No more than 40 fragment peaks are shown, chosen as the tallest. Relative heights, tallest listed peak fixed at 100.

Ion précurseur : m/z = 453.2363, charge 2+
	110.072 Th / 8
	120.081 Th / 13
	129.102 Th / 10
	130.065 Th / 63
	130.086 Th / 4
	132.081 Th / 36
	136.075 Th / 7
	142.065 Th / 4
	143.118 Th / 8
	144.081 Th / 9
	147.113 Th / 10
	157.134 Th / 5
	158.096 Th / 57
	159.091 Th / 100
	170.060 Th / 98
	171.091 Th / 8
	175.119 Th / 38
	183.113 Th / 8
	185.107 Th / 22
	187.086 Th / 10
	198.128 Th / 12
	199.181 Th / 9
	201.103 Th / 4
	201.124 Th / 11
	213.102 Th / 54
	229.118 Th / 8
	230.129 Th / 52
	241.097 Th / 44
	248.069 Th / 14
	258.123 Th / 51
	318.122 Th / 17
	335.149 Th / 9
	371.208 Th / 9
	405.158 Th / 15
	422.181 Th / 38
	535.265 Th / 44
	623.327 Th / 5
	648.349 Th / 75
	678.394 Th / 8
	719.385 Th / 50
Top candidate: WALLSC[Carbamidomethyl]R, 99%
PTMs: carbamidomethylation on C6
Elemental formula: C40H64N12O10S
Bonds covered: 6 of 6
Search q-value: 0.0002
Source protein: Kelch domain-containing protein 10 (KLHDC10, Q6PID8)
Species: Homo sapiens
Precursor neutral mass: 904.458 Da
Fragment assignments: 159.091: imm W; 175.119: y1; 183.113: int. LS-H2O; 201.124: int. LS; 230.129: a2; 248.069: int. SC[Carbamidomethyl]; 258.123: b2; 318.122: y2-NH3; 335.149: y2; 371.208: b3; 405.158: y3-NH3; 422.181: y3; 535.265: y4; 648.349: y5; 719.385: y6

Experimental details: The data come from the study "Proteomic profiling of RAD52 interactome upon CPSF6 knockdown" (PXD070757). The analysed material came from Homo sapiens. Experimental condition: strain: HEK293T; material: cells; genotype: control shRNA; extract: anti-FLAG immunoprecipitation. The peptides come from proteins digested with trypsin. The peptide ions were fragmented by HCD; the mass spectrometer was Q Exactive.